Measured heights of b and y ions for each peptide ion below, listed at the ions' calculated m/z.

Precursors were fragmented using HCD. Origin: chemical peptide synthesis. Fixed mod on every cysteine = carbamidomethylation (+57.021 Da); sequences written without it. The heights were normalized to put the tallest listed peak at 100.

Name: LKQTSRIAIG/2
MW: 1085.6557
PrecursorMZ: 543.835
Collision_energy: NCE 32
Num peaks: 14
189.123 4 y2
242.186 15 b2
357.716 2 b6²⁺
370.245 8 b3
449.777 14 b8²⁺
487.293 25 y9²⁺
506.319 8 b9²⁺
529.346 1 y5
616.378 8 y6
714.426 3 b6
717.425 38 y7
845.484 100 y8
898.547 10 b8
973.579 3 y9

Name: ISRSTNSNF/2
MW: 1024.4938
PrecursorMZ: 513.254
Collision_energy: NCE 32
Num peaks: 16
166.086 80 y1
201.123 10 b2
280.129 22 y2
330.177 14 b6²⁺
357.224 16 b3
367.161 4 y3
373.693 12 b7²⁺
413.196 9 y7²⁺
430.715 8 b8²⁺
444.257 8 b4
545.304 27 b5
659.347 88 b6
746.379 87 b7
825.385 11 y7
860.422 100 b8
912.417 28 y8

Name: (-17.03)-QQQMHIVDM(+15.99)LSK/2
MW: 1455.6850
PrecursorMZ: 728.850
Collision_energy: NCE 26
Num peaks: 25
147.113 34 y1
234.145 69 y2
240.098 17 b2
347.229 18 y3
368.156 100 b3
479.755 38 y8²⁺
482.221 5 b8²⁺
494.264 54 y4
499.197 8 b4
545.275 24 y9²⁺
555.739 14 b9²⁺
609.291 59 y5
612.281 4 b10²⁺
636.256 99 b5
655.797 12 b11²⁺
708.360 77 y6
749.340 77 b6
821.444 65 y7
848.408 44 b7
958.503 64 y8
963.435 66 b8
1089.543 13 y9
1110.471 36 b9
1223.555 26 b10
1310.587 14 b11

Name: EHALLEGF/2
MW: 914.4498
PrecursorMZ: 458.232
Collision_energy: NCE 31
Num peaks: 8
166.086 100 y1
223.108 46 y2
267.109 26 b2
338.146 50 b3
451.230 30 b4
564.314 20 b5
693.357 9 b6
750.378 6 b7

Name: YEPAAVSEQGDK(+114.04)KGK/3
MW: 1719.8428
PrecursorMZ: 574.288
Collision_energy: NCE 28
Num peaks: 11
293.113 17 b2
545.778 3 y9²⁺
574.367 1 y4
595.312 3 y10²⁺
630.831 11 y11²⁺
666.349 9 y12²⁺
714.876 100 y13²⁺
746.416 2 y6
779.397 2 y14²⁺
874.474 1 y7
1090.549 3 y9

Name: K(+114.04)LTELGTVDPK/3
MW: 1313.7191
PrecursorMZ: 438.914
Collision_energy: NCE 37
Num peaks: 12
147.113 13 y1
244.166 100 y2
356.229 8 b2
359.193 5 y3
457.277 7 b3
458.261 5 y4
559.309 5 y5
586.320 11 b4
616.330 13 y6
699.404 1 b5
729.414 2 y7
756.425 1 b6

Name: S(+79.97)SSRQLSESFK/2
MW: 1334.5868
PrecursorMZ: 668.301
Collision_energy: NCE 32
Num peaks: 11
147.113 100 y1
294.181 62 y2
381.213 74 y3
510.256 10 y4
541.285 18 y9²⁺
584.801 82 y10²⁺
597.288 35 y5
710.372 15 y6
838.430 10 y7
1042.420 16 b9
1189.489 12 b10

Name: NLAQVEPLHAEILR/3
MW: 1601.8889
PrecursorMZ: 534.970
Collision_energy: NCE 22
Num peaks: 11
228.134 29 b2
299.171 12 b3
427.230 2 b4
474.785 9 y8²⁺
526.298 2 b5
539.306 9 y9²⁺
588.840 22 y10²⁺
601.367 2 y5
652.870 28 y11²⁺
688.388 100 y12²⁺
948.562 4 y8

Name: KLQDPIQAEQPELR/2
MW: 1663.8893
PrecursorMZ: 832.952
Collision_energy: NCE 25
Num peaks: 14
288.203 17 y2
370.245 8 b3
485.272 83 b4
514.298 17 y4
642.357 17 y5
712.362 8 y12²⁺
768.904 8 y13²⁺
771.400 8 y6
842.437 17 y7
970.495 8 y8
1151.605 8 b10
1180.632 100 y10
1295.659 25 y11
1423.718 8 y12